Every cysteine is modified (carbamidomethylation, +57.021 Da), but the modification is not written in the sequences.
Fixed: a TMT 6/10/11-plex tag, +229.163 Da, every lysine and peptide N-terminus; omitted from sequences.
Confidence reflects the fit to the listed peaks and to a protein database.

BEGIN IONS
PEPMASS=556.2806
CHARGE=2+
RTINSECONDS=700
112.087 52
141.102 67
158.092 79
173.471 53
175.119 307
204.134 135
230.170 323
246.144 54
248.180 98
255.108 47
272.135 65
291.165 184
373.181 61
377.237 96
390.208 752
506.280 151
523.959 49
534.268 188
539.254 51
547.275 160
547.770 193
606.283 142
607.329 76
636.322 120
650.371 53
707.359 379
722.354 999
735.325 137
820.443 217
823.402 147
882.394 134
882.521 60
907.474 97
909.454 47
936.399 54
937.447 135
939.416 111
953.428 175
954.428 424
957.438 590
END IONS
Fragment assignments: y1+ +R = 175.119; y3+ +TN = 390.208; y5+ +TD = 606.283; y6+ +E = 735.325; b1+ +F = 377.237; b2+ +E = 506.280; b3+ +T = 607.329; b4+ +D = 722.354; b5+ +T = 823.402; b6+ +N = 937.447; y1-NH3+ = 158.092; y2-NH3+ = 272.135; y3-NH3+ = 373.181; a6+ = 909.454; precursor-H2O++ = 547.275; precursor-NH3++ = 547.770; R-NH3 immonium = 112.087; tag ion = 230.170
Peptide matches:
  FETDTNR, probability 99%
Monoisotopic mass: 1110.5508 Da; Bonds covered: 6 of 6; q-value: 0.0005; Protein: ER membrane protein complex subunit 4 (CTHT_0039480, G0S4A5); Protein positions: 120-126; Organism: Chaetomium thermophilum; Neutral mass: 1110.547 Da

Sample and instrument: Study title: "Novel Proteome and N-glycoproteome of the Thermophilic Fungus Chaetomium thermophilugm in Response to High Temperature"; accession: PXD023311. The sample is from Thermochaetoides thermophila. Experimental condition: strain: CGMCC 3.17990; material: mycelium; medium: CCM medium; time: 3 days growth; temperature: 30, 50 and 55 °C mixed in one TMT set; fraction: 5. The digest was prepared with trypsin. How were the spectra acquired? On Q Exactive Plus, using HCD.